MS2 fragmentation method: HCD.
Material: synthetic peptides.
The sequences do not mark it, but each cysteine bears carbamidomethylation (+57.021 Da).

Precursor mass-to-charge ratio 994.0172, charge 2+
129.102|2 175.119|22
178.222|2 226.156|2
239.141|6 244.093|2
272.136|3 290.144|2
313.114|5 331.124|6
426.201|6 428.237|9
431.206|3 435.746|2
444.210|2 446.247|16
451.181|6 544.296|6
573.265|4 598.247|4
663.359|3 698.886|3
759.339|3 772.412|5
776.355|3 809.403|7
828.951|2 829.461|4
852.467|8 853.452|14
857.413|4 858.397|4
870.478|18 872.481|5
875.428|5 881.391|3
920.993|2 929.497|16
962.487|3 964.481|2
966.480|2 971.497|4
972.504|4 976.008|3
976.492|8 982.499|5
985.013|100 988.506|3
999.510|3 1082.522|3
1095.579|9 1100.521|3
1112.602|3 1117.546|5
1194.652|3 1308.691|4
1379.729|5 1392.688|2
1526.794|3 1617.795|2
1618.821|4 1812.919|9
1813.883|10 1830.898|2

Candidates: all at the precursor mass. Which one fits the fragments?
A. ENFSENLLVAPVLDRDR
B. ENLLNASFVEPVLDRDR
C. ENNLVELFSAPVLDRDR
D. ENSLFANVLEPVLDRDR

Selected: D, ENSLFANVLEPVLDRDR.

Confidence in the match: 99%
Fragment annotation:
y(1) 175.119
b(2) 244.093
y(2)-18 272.136
y(2) 290.144
b(3)-18 313.114
b(3) 331.124
b(4)-18 426.201
y(3)-18 428.237
b(4) 444.210
y(3) 446.247
b(5)-18 573.265
y(11)^2 663.359
y(12)^2 698.886
b(7)-17 759.339
y(13)^2 772.412
b(7) 776.355
y(14)^2 828.951
y(7)-18 852.467
y(7)-17 853.452
b(8)-18 857.413
b(8)-17 858.397
y(7) 870.478
y(15)^2 872.481
b(8) 875.428
y(16)-17^2 920.993
y(16)^2 929.497
b(9)-17 971.497
b(9)-17 13C 972.504
y(8)-17 982.499
p-18^2 985.013
b(9) 988.506
y(8) 999.510
y(9)-17 1095.579
b(10)-17 1100.521
y(9) 1112.602
b(10) 1117.546
y(10)-17 1194.652
y(11)-17 1308.691
y(12)-17 1379.729
y(13)-17 1526.794
b(16) 1812.919